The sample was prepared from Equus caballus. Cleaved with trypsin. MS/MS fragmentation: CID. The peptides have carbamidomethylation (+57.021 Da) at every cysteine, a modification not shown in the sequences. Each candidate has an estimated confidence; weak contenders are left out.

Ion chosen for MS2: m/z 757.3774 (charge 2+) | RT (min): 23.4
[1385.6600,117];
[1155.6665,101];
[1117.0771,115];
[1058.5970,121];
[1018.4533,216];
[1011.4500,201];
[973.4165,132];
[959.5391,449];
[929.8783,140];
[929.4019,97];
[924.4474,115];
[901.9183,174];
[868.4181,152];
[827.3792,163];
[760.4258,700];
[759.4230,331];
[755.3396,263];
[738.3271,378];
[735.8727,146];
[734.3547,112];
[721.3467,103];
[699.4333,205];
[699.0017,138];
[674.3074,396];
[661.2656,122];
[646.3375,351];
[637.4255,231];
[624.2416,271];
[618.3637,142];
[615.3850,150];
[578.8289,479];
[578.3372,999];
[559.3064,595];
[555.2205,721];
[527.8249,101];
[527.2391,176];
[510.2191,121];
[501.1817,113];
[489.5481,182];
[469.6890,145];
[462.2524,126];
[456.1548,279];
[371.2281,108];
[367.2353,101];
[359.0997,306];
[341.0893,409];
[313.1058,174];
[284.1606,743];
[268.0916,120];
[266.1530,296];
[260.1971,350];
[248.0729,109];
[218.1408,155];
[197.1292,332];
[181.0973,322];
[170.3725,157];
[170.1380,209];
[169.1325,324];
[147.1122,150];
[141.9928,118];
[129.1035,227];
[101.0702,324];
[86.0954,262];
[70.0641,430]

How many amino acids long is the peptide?
A total of 14 residues.

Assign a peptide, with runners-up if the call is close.
CSQ[Ammonia-loss]PVSILSPDSLK
Confidence: fairly confident

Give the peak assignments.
{"imm. P": 70.0641, "imm. L/I": 86.0954, "y(1)-H2O": 129.1035, "y(1)": 147.1122, "int PV-CO": 169.1325, "int PV": 197.1292, "b(2)": 248.0729, "y(2)": 260.1971, "int PVS": 284.1606, "b(3)-H2O": 341.0893, "b(3)": 359.0997, "b(4)": 456.1548, "y(4)": 462.2524, "b(5)": 555.2205, "y(5)": 559.3064, "y(11)^2": 578.3372, "b(6)-H2O": 624.2416, "y(6)": 646.3375, "b(7)": 755.3396, "y(7)": 759.4230, "b(8)": 868.4181, "y(9)": 959.5391, "y(10)": 1058.5970, "y(11)": 1155.6665}

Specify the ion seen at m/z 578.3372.
m/z 578.3372 is y(11)^2: the last 11 residues (PVSILSPDSLK), charge 2+.